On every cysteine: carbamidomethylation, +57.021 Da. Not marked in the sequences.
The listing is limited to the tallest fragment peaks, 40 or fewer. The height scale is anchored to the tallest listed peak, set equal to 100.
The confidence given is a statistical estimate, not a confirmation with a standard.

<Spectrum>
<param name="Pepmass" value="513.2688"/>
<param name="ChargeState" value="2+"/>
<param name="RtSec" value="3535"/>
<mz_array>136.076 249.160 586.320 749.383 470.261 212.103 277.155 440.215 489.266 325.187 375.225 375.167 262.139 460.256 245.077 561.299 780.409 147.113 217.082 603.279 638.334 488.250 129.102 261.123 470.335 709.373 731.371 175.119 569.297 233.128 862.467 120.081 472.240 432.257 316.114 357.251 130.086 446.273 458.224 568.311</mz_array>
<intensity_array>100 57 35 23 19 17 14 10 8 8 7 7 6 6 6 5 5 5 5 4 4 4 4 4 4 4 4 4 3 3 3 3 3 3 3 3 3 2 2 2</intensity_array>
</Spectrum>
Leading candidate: YLYPNIDK
Confidence: 0.99
Mods: none; Formula: C49H72N10O14; Calculated mass: 1024.5229 Da; Precursor mass error: +0.1 ppm; Share of listed intensity explained: 80%; Source protein: Signal transducer and activator of transcription 1-alpha/beta (STAT1, P42224); Precursor neutral mass: 1024.523 Da; Order taken from the database: none
Fragment annotation:
- 147.113: y1
- 262.139: y2
- 375.225: y3
- 489.266: y4
- 586.320: y5
- 749.383: y6
- 862.467: y7
- 277.155: b2
- 440.215: b3
- 129.102: y1-H2O
- 130.086: y1-NH3
- 472.240: y4-NH3
- 568.311: y5-H2O
- 569.297: y5-NH3
- 731.371: y6-H2O
- 249.160: a2
- 212.103: int. PN
- 233.128: int. YP-CO
- 261.123: int. YP
- 325.187: int. PNI
- 375.167: int. YPN
- 488.250: int. LYPN
- 136.076: immonium Y

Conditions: Organism: Homo sapiens. The study asks how the spirocyclic dimer SpiD3 kills chronic lymphocytic leukemia cells. For this dataset, a CLL cell line was incubated with an alkyne-tagged analog of the compound, and lysates were click-labelled with biotin azide. Bound proteins were enriched on streptavidin and identified by LC-MS/MS to map covalent protein targets. Sample conditions: strain: OSU-CLL; material: cells; treatment: alkyne-tagged analog 19; time: 2 h; extract: click-chemistry biotin azide streptavidin pull-down, tryptic digest. Protein cleavage by trypsin. Recorded with HCD fragmentation (instrument: Orbitrap Fusion Lumos).